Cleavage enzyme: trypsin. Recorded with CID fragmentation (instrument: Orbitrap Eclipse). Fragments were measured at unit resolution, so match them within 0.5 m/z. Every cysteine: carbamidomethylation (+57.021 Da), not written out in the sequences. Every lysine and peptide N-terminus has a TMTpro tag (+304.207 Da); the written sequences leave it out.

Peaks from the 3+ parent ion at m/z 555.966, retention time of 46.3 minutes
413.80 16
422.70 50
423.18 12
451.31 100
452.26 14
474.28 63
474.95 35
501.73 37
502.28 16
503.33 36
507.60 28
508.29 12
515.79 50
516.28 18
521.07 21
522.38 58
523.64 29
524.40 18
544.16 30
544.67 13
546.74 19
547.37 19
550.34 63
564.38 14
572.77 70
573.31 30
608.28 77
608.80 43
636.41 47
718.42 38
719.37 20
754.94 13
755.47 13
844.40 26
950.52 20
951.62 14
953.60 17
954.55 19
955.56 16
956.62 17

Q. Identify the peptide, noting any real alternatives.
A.
1) HGESEWNAK, secure

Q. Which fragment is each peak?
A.
mz,ion
451.31,y_1
608.28,b_8++
572.77,b_7++
550.34,p-H2O+++
522.38,y_2
422.70,b_5++
515.79,b_6++
636.41,y_3
844.40,b_5
413.80,b_5-H2O++
452.26,y_1 13C

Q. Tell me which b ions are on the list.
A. b5, b6, b7 and b8.

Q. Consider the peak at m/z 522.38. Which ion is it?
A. The signal at m/z 522.38 corresponds to y_2, namely the last 2 residues (AK), charge 1+.

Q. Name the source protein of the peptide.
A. 2,3-bisphosphoglycerate-dependent phosphoglycerate mutase (gpmA, A0ABY3WYS1), residues 13 to 21.